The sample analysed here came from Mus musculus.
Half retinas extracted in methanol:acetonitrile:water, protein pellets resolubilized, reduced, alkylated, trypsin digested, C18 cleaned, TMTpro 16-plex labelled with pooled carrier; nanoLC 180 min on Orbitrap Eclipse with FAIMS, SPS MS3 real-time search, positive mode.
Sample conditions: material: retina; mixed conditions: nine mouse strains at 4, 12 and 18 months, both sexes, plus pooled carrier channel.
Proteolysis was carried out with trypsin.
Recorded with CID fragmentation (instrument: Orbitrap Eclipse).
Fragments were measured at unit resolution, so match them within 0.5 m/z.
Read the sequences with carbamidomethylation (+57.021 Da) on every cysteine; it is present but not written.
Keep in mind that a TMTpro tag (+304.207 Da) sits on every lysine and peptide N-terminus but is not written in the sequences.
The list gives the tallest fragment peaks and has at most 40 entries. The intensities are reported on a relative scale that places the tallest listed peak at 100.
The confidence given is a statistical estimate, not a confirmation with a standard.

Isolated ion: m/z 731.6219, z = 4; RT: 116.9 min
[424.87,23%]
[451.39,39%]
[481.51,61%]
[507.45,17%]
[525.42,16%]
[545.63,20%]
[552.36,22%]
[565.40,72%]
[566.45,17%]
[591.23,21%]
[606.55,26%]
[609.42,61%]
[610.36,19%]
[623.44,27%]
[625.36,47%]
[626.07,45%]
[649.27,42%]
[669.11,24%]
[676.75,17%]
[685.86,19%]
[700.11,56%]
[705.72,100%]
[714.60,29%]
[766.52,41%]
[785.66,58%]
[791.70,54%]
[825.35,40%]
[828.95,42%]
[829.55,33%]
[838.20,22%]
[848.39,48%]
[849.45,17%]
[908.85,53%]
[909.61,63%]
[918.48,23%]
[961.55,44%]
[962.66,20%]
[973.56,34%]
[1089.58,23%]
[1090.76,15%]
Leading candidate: FIPEGLQCSCGPDWYTVGTK
Reliability: 99%
Modifications: only the fixed ones
Formula: C119[13C]14H201N27[15N]4O38S2
Precursor error: +1.5 ppm
Bonds covered: 11 of 19
Protein match: Short-wave-sensitive opsin 1 (Opn1sw, P51491)
Neutral mass: 2922.458 Da
Residues whose order the peaks leave open: F1-I2, P3-G5, P12-V17
Marked peaks:
[424.87,23%] "b5²⁺"
[451.39,39%] "y1"
[481.51,61%] "?"
[507.45,17%] "?"
[525.42,16%] "?"
[545.63,20%] "?"
[552.36,22%] "y2"
[565.40,72%] "b2"
[566.45,17%] "b2+i"
[591.23,21%] "?"
[606.55,26%] "?"
[609.42,61%] "y3"
[610.36,19%] "y3+i"
[623.44,27%] "?"
[625.36,47%] "?"
[626.07,45%] "?"
[649.27,42%] "?"
[669.11,24%] "b9²⁺"
[676.75,17%] "?"
[685.86,19%] "y9²⁺"
[700.11,56%] "?"
[705.72,100%] "?"
[714.60,29%] "y10²⁺"
[766.52,41%] "?"
[785.66,58%] "?"
[791.70,54%] "?"
[825.35,40%] "?"
[828.95,42%] "?"
[829.55,33%] "?"
[838.20,22%] "y12²⁺"
[848.39,48%] "b5"
[849.45,17%] "b5+i"
[908.85,53%] "?"
[909.61,63%] "?"
[918.48,23%] "?"
[961.55,44%] "b6"
[962.66,20%] "b6+i"
[973.56,34%] "?"
[1089.58,23%] "b7"
[1090.76,15%] "b7+i"